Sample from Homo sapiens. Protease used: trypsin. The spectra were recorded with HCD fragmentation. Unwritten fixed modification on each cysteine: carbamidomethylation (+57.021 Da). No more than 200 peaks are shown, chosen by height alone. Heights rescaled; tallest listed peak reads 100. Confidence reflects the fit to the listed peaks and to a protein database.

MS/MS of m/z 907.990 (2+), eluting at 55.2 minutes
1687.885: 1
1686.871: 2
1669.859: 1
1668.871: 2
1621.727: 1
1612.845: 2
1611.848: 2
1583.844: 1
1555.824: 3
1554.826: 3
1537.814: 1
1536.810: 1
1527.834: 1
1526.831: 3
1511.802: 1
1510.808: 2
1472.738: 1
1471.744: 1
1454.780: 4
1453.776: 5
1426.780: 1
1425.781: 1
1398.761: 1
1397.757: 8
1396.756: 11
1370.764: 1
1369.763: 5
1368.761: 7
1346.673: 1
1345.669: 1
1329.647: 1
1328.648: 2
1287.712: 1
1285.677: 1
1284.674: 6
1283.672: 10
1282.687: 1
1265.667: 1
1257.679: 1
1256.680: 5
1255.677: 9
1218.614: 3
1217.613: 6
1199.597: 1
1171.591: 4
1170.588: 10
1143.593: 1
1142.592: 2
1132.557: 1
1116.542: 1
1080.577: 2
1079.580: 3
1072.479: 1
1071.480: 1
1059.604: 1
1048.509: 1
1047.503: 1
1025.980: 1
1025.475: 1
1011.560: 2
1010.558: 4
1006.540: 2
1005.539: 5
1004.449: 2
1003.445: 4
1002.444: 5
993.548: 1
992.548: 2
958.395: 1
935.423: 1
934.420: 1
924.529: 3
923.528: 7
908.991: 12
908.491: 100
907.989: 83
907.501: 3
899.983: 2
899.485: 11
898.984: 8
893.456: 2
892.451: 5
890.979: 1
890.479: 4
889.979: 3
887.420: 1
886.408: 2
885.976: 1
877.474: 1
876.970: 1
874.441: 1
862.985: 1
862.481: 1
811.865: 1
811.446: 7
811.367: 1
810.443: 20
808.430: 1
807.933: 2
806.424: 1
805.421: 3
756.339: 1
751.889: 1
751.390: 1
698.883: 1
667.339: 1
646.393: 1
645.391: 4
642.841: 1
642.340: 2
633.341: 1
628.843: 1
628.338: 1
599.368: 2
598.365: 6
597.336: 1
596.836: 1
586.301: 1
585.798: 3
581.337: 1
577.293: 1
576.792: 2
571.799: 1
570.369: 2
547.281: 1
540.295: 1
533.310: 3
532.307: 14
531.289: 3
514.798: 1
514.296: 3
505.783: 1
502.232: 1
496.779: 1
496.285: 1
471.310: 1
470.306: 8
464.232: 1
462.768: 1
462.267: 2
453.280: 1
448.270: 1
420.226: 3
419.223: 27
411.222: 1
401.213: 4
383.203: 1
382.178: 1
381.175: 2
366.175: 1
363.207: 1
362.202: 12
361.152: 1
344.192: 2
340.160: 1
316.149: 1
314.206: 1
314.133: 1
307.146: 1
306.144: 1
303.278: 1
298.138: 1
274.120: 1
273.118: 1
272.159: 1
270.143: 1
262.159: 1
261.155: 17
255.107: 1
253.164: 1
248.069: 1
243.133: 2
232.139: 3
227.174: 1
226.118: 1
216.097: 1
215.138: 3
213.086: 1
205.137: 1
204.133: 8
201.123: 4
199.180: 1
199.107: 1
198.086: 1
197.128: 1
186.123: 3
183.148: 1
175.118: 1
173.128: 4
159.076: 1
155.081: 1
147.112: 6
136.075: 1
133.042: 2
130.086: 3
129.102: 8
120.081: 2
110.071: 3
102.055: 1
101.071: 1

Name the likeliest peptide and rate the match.
SLLRQPDISCILGTGGK
Est. probability: 99%
Next best: none close

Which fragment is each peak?
prec²⁺ iso1 908.49
prec²⁺ 907.99
y(5) 419.22
b(7) 810.44
y(3) 261.16
y(6) 532.31
y(4) 362.20
prec²⁺ iso2 908.99
b(12) 1396.76
prec-NH3²⁺ 899.49
b(10) 1170.59
b(11) 1283.67
a(11) 1255.68
prec-H2O²⁺ 898.98
y(1)-H2O 129.10
b(12) iso1 1397.76
y(2) 204.13
b(4) 470.31
a(12) 1368.76
b(7) iso1 811.45
b(8) 923.53
y(1) 147.11
y(12) 1217.61
b(11) iso1 1284.67
b(5) 598.37
b(13) 1453.78
y(9) 892.45
a(11) iso1 1256.68
a(12) iso1 1369.76
y(10) 1005.54
b(13) iso1 1454.78
y(5)-H2O 401.21
b(10) iso1 1171.59
b(2) 201.12
a(2) 173.13
b(9) 1010.56
y(7) 645.39
y(1)-NH3 130.09
y(5) iso1 420.23
y(2)-H2O 186.12
y(12) iso1 1218.61
b(8) iso1 924.53
y(6) iso1 533.31
y(8) 805.42
b(14) 1554.83
y(6)-H2O 514.30
b(14) iso1 1555.82
b(10)²⁺ 585.80
a(14) 1526.83
b(15) 1611.85
b(15) iso1 1612.85
b(9)-H2O 992.55
y(10) iso1 1006.54
b(10)-H2O²⁺ 576.79
Imm-C(cam) 133.04
prec-NH3²⁺ iso1 899.98
y(9) iso1 893.46
b(9) iso1 1011.56
b(16) 1668.87
a(10) 1142.59
y(13)-NH3 1328.65
b(8)²⁺ 462.27
y(15)²⁺ 807.93
b(5) iso1 599.37
b(11)²⁺ 642.34
y(4)-H2O 344.19
a(5) 570.37
b(5)-NH3 581.34
a(14) iso1 1527.83
a(13) 1425.78
b(4) iso1 471.31
y(4) iso1 363.21
b(9)²⁺ 505.78
y(15)²⁺ iso1 808.43
Imm-Q 101.07
int SC 248.07
y(3) iso1 262.16
int ISC 361.15
int GTGG 273.12
b(14)-H2O iso1 1537.81
b(3) 314.21
b(14)-H2O 1536.81
b(10)²⁺ iso1 586.30
a(10) iso1 1143.59
b(12) iso2 1398.76
a(13) iso1 1426.78
int LL-CO 199.18
b(9)-H2O²⁺ 496.78
int CI 274.12
y(13) 1345.67
int LL 227.17
int GT 159.08
b(10)-H2O²⁺ iso1 577.29
y(13)-NH3 iso1 1329.65
y(14)²⁺ 751.39
y(8) iso1 806.42
b(8)²⁺ iso1 462.77
int DIS-H2O 298.14
y(9)-H2O 874.44
b(11)-H2O 1265.67
a(11) iso2 1257.68
b(9)-H2O iso1 993.55
b(4)-NH3 453.28
y(13) iso1 1346.67
a(15) 1583.84
int QP 226.12
a(12) iso2 1370.76
int PD 213.09
y(12)-H2O 1199.60
b(11)²⁺ iso1 642.84
b(11) iso2 1285.68
int GTG 216.10
b(12)²⁺ 698.88
y(7) iso1 646.39
y(2) iso1 205.14
y(14)²⁺ iso1 751.89
int LGT 272.16
int GTG-H2O 198.09
b(11)-H2O²⁺ 633.34
int DIS 316.15

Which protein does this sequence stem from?
Nuclear pore complex protein Nup107 (NUP107, P57740), residues 69 to 85.

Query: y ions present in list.
y1, y2, y3, y4, y5, y6, y7, y8, y9, y10, y12, y13, y14 and y15.